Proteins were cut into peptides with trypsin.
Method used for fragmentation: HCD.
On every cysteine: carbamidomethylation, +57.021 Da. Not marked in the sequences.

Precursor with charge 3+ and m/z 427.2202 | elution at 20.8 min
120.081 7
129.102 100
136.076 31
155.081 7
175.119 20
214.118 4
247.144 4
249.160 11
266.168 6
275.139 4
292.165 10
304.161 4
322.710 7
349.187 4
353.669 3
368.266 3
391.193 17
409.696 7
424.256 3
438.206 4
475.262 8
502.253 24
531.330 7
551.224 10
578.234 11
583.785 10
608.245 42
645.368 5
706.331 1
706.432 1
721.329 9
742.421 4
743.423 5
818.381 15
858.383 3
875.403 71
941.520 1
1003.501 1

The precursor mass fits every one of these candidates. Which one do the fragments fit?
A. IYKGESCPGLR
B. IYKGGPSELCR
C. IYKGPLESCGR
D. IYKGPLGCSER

D, sequence IYKGPLGCSER. Looking at matched b and y ions, we get 8 for A, 8 for B, 10 for C and 13 for D.

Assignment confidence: 0.99
Matched peaks: 175.12 = y1; 304.16 = y2; 391.19 = y3; 551.22 = y4; 608.25 = y5; 721.33 = y6; 818.38 = y7; 409.70 = y7^2+; 875.40 = y8; 438.21 = y8^2+; 1003.50 = y9; 502.25 = y9^2+; 583.79 = y10^2+; 858.38 = y8-NH3; 249.16 = a2; 155.08 = internal GP; 292.17 = internal YK; 349.19 = internal YKG; 136.08 = imm. Y